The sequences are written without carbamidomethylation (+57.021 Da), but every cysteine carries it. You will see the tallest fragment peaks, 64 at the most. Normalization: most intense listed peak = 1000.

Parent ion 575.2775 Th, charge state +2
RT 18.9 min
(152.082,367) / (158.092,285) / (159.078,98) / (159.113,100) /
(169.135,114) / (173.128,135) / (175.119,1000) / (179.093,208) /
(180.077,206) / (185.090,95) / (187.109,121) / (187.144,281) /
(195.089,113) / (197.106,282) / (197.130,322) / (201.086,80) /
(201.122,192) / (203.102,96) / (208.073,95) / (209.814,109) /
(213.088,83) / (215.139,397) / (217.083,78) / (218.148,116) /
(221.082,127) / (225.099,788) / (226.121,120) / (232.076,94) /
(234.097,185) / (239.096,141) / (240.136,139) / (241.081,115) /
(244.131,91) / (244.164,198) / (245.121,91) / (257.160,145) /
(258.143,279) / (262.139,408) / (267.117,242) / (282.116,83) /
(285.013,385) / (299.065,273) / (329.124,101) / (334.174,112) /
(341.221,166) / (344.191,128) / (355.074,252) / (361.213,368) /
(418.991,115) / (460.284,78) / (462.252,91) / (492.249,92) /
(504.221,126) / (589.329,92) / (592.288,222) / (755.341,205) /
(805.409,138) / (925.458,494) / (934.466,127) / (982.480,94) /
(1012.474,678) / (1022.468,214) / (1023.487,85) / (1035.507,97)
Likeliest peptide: HSGLYACSVR (99%)
Modified residues: only the fixed ones
Chemical formula: C48H76N16O15S
Monoisotopic mass: 1148.5397 Da
Bonds covered: 7 of 9
Observed mass: 1148.540 Da
Order not shown by the fragments: A6-C7, S8-V9
What each peak is: 158.092 y(1)-NH3, 175.119 y(1), 197.106 a(2), 225.099 b(2), 257.160 y(2)-NH3, 258.143 internal SGL, 282.116 b(3), 334.174 internal GLY, 344.191 y(3)-NH3, 361.213 y(3), 504.221 y(4)-NH3, 592.288 y(5), 755.341 y(6), 925.458 y(8), 1012.474 y(9)

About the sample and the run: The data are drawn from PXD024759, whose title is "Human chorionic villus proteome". Species sampled: Homo sapiens. Conditions of this sample: material: chorionic villus. Proteins were proteolysed with trypsin. MS instrument: Q Exactive.